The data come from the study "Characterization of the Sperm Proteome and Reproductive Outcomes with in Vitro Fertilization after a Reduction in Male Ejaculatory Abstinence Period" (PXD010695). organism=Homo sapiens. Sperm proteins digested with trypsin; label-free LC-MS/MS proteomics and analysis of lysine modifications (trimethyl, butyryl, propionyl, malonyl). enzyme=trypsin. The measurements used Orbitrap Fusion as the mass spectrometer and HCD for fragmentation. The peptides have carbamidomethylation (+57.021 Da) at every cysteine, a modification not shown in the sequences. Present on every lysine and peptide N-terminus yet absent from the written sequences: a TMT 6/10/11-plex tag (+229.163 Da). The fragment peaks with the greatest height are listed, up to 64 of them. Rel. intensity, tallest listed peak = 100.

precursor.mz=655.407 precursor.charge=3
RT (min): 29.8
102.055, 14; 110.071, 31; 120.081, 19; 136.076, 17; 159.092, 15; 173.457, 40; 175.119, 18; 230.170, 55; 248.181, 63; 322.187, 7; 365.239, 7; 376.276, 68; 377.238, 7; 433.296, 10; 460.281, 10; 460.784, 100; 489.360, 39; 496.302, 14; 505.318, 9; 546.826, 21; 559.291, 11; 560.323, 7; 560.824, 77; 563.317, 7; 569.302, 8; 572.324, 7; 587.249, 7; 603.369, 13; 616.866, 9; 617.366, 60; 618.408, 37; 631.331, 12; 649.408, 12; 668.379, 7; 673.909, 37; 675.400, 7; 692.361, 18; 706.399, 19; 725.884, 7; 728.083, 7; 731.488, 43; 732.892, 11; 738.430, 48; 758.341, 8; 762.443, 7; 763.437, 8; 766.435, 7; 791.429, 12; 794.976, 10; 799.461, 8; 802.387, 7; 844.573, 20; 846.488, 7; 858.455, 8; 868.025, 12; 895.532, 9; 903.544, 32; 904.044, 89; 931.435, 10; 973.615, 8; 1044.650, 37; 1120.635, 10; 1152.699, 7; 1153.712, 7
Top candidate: AKFDAELLEIK
How sure: 99%
Not ruled out: none close
PTMs: only the fixed ones
Monoisotopic mass: 1963.1962 Da
Cleavages seen: 7 of 10
Protein match: RWD domain-containing protein 1 (RWDD1, Q9H446)
Protein's organism: Homo sapiens
Measured neutral mass: 1963.199 Da
Order not shown by the fragments: A1-D4
Fragment ions:
mz,ion
102.06,imm E
120.08,imm F
230.17,intact tag
376.28,y1+
460.78,b4++
489.36,y2+
496.30,b5++
560.82,b6++
617.37,b7++
618.41,y3+
649.41,precursor-H2O+++
673.91,b8++
731.49,y4+
738.43,b9++
794.98,b10++
844.57,y5+
973.62,y6+
1044.65,y7+
1120.64,b6+